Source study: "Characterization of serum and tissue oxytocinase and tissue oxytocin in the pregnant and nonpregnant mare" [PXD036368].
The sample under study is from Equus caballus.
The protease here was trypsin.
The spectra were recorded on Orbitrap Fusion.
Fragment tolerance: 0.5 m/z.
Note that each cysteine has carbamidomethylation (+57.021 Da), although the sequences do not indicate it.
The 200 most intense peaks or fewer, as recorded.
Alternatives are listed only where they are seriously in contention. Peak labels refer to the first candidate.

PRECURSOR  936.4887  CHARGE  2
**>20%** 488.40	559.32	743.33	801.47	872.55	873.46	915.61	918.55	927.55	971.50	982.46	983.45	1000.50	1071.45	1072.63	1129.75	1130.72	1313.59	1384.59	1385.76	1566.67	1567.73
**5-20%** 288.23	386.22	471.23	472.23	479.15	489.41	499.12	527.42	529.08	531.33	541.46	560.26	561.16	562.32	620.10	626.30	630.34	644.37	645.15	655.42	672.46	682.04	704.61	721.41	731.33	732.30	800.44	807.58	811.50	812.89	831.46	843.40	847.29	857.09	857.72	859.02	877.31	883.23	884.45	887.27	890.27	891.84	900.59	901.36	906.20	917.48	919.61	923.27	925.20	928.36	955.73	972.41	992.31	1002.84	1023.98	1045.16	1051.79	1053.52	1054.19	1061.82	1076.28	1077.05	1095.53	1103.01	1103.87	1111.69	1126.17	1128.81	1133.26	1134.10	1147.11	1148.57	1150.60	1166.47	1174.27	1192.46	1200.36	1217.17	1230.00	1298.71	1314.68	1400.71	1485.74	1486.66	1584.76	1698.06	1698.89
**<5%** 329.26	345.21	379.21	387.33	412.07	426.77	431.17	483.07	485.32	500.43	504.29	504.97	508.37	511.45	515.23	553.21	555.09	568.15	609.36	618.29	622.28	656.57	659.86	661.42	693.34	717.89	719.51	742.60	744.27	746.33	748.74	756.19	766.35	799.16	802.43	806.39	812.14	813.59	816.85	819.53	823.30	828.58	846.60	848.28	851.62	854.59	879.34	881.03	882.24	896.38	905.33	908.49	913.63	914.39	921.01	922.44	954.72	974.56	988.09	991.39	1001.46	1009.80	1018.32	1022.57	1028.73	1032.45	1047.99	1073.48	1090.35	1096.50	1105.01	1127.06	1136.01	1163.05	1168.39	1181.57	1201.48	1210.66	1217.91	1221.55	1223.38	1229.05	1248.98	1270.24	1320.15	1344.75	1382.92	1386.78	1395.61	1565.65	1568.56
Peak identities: 288.23 [y2 +LR]; 488.40 [y4 +TV]; 559.32 [y5 +A]; 672.46 [y6 +L]; 801.47 [y7 +E]; 872.55 [y8 +A]; 971.50 [y9 +V]; 1072.63 [y10 +T]; 1129.75 [y11 +G]; 1400.71 [y14 +GDV]; 472.23 [b5]; 529.08 [b6 +G]; 644.37 [b7 +D]; 743.33 [b8 +V]; 800.44 [b9 +G]; 1000.50 [b11 +TV]; 1071.45 [b12 +A]; 1313.59 [b14 +EL]; 1384.59 [b15 +A]; 1485.74 [b16 +T]; 1584.76 [b17 +V]; 655.42 [y6-NH3]; 1111.69 [y11-H2O]; 1210.66 [y12-H2O]; 626.30 [b7-H2O]; 982.46 [b11-H2O]; 1053.52 [b12-H2O]; 1566.67 [b17-H2O]; 927.55 [parent-H2O²⁺]; 489.41 [y4 isotope]; 560.26 [y5 isotope]; 656.57 [y6-NH3 isotope]; 744.27 [b8 isotope]; 802.43 [y7 isotope]; 873.46 [y8 isotope]; 972.41 [y9 isotope]; 983.45 [b11-H2O isotope]; 1001.46 [b11 isotope]; 1073.48 [y10 isotope]; 1130.72 [y11 isotope]; 1314.68 [b14 isotope]; 1385.76 [b15 isotope]; 1486.66 [b16 isotope]; 1567.73 [b17-H2O isotope]
Suggested sequence: (+42.01)-ASAAEGDVGTVAELATVLR (firm, 99%)
Mass error: -0.4 ppm | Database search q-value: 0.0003 | From protein: Lysophospholipid acyltransferase 5 (LPCAT3, A0A9L0R8S0) | Position in protein: 2-20 | Measured neutral mass: 1870.963 Da